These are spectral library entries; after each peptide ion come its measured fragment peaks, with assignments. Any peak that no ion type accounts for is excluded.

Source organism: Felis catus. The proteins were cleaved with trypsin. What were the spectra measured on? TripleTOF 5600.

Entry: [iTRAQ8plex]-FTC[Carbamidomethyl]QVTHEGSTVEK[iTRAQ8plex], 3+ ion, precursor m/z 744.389
110.071 | 69 "immonium H"
239.113 | 43 "int TH"
305.211 | 78 "intact tag"
368.159 | 28 "int THE"
424.278 | 43 "a1"
434.255 | 26 "y5^2+"
452.289 | 52 "b1"
563.335 | 35 "y2-NH3"
580.354 | 72 "y2"
713.372 | 26 "b3"
717.346 | 43 "b10-H2O^2+"
841.409 | 74 "b4"
924.535 | 69 "y6"
1023.536 | 44 "b6-H2O"
1041.553 | 100 "b6"
1190.618 | 43 "y8"
Confidence: good

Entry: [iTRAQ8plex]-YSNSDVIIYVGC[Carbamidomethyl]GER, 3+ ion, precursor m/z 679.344
136.075 | 26 "immonium Y"
175.121 | 10 "y1"
344.162 | 5 "y3-NH3"
440.276 | 6 "a1"
468.270 | 20 "b1"
521.212 | 6 "y4"
561.201 | 5 "y5-NH3"
578.234 | 36 "y5"
669.357 | 7 "b3"
677.297 | 16 "y6"
840.369 | 43 "y7"
853.415 | 6 "b5-H2O"
871.422 | 100 "b5"
953.459 | 21 "y8"
970.475 | 28 "b6"
1066.525 | 6 "y9"
1083.577 | 18 "b7"
1196.664 | 5 "b8"
Confidence: firm

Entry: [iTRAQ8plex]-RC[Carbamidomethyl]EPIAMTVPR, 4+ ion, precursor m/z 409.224
133.042 | 23 "immonium C(cam)"
158.090 | 26 "y1-NH3"
175.118 | 68 "y1"
272.171 | 78 "y2"
305.210 | 42 "intact tag"
461.318 | 29 "b1"
472.287 | 89 "y4"
593.349 | 33 "a2"
603.320 | 23 "y5"
722.382 | 76 "a3"
733.367 | 33 "b3-NH3"
750.390 | 87 "b3"
847.438 | 100 "b4"
Confidence: firm